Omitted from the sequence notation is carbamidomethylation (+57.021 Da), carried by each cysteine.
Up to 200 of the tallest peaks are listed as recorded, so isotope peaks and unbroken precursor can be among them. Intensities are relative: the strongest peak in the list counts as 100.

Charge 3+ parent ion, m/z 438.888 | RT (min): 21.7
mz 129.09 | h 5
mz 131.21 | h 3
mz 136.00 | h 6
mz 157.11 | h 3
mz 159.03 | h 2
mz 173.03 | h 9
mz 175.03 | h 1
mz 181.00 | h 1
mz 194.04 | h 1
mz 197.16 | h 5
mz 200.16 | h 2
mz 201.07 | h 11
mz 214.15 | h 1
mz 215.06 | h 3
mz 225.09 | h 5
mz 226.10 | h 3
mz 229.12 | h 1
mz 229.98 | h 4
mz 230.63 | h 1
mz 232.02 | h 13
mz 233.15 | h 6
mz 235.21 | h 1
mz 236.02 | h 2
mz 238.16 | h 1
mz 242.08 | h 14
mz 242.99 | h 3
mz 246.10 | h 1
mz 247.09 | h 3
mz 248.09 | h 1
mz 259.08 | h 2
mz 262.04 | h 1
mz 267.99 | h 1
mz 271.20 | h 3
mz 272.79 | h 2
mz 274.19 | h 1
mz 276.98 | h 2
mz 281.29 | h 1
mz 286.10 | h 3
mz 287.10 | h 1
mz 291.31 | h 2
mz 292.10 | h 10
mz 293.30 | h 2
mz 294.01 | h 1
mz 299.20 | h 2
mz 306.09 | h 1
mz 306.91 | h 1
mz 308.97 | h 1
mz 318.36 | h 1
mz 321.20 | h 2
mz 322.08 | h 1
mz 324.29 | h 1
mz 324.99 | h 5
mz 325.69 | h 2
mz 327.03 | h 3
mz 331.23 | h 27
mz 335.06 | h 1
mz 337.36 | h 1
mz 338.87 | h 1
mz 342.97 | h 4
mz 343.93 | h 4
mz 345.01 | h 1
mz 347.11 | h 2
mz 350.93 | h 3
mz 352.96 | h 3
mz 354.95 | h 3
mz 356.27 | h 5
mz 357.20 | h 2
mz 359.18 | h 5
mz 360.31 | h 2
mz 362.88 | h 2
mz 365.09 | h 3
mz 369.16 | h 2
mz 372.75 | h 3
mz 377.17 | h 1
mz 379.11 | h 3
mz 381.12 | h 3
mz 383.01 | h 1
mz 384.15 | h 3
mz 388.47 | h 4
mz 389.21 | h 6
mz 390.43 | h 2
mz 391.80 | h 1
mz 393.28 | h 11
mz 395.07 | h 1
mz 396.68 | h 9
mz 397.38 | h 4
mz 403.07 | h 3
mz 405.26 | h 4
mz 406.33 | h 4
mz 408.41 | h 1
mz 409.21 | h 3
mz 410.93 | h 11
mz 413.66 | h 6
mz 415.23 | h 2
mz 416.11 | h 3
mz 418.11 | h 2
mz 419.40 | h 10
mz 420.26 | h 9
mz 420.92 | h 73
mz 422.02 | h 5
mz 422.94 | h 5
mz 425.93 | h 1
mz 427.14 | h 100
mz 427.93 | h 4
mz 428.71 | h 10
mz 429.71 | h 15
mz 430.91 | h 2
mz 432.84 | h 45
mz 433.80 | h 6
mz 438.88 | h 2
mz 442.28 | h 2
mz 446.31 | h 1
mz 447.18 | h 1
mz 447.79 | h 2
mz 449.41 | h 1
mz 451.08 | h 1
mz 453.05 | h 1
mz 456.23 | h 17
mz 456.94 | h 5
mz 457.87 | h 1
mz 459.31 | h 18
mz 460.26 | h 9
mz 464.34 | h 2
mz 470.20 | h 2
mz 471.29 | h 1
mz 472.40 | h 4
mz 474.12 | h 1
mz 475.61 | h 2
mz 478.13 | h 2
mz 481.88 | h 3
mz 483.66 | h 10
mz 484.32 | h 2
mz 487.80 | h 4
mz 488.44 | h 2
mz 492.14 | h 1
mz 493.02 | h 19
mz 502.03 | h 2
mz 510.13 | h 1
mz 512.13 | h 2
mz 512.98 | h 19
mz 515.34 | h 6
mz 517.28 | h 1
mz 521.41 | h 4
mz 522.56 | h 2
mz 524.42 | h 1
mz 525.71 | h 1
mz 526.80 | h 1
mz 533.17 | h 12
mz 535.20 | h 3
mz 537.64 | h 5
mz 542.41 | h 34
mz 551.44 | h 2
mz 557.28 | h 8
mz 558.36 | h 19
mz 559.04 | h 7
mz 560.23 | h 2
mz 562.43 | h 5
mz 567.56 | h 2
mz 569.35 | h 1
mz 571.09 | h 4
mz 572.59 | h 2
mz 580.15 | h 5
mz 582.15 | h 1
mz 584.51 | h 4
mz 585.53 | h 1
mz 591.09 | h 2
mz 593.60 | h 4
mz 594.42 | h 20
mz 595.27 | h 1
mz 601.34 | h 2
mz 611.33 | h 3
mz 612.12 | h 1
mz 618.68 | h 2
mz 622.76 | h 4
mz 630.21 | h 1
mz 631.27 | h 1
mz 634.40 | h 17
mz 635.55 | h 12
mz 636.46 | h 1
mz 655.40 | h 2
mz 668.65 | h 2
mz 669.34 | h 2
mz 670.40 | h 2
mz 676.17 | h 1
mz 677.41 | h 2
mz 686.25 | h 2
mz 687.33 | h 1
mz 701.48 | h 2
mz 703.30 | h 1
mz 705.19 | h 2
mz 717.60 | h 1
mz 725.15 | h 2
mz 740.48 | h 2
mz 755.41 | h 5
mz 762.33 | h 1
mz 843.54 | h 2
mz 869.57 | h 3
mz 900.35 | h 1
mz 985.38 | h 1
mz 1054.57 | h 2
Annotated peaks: 232.02 (y2 +GR), 331.23 (y3 +V), 459.31 (y4 +Q), 611.33 (b5), 755.41 (b7 +GS), 428.71 (b8(2+) +T), 493.02 (b9(2+) +Q), 542.41 (b10(2+) +V), 483.66 (b9-H2O(2+)), 432.84 (parent-H2O(3+))
Likeliest peptide: KM[Oxidation]SFTGSTQVGR, very high, 98%
Mods: oxidation on M2; Formula: C54H91N17O19S; Monoisotopic mass: 1313.6398 Da; Bond coverage: 5 of 11; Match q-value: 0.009; Neutral mass: 1313.642 Da

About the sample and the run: Sample from Cutibacterium granulosum DSM 20700. Enzymatic digestion was performed using trypsin. The measurements used Orbitrap Fusion Lumos as the mass spectrometer and CID for fragmentation. Fragment masses are of low resolution, good to about 0.5 m/z.